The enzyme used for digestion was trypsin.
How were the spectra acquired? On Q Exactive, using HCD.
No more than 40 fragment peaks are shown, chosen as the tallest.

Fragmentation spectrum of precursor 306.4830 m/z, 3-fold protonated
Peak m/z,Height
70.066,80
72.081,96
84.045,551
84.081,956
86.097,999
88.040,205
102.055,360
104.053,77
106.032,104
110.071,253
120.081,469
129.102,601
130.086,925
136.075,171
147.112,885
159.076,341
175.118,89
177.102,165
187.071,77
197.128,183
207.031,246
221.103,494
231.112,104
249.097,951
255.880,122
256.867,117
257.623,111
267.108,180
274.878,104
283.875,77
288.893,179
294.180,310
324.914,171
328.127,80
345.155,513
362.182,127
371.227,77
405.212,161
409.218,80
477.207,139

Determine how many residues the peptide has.
7 residues.

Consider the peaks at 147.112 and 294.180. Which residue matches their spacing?
Gap of 147.068 observed, consistent with residue mass 147.068 for phenylalanine (F).

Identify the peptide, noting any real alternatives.
EHIDEFK
Match probability: 90%
Could also be: none

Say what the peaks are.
{"imm L/I": 86.097, "imm K-17": 84.081, "b2-18": 249.097, "y1-17": 130.086, "y1": 147.112, "y1-18": 129.102, "imm E-18": 84.045, "imm F": 120.081, "a1": 102.055, "y2": 294.180, "imm H": 110.071, "imm D": 88.040, "b2": 267.108, "y3-18": 405.212, "b4-18": 477.207, "b3-18": 362.182}